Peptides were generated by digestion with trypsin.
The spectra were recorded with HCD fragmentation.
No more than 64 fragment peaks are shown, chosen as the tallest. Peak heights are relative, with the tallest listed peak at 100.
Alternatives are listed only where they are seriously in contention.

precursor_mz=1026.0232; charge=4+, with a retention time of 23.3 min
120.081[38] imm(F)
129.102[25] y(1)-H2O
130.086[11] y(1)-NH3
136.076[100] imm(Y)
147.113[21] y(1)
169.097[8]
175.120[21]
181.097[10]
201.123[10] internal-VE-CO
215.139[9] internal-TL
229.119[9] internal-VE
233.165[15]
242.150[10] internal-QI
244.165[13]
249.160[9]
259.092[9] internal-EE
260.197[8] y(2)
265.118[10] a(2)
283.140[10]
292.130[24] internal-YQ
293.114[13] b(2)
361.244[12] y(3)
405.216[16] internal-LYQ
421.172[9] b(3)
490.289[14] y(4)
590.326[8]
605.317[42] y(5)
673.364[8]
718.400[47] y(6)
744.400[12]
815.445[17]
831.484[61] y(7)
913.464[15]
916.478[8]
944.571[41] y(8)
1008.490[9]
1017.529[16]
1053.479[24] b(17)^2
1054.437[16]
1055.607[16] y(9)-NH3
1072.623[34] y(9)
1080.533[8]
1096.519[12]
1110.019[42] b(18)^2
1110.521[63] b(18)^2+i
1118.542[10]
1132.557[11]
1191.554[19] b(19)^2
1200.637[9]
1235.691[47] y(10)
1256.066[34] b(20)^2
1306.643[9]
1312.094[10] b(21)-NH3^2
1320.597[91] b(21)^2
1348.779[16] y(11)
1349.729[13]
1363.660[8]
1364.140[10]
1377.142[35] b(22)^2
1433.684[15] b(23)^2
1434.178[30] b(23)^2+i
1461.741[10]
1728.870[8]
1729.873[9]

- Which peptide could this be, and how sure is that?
  YEQFIFADHTNM[Oxidation]IHVENIYEEILYQILLDETLK
Match confidence: 90%

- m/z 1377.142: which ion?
  m/z 1377.142 = b(22)^2; the first 22 residues (YEQFIFADHTNMIHVENIYEEI), charge 2+.

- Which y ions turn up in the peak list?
  y1, y2, y3, y4, y5, y6, y7, y8, y9, y10 and y11.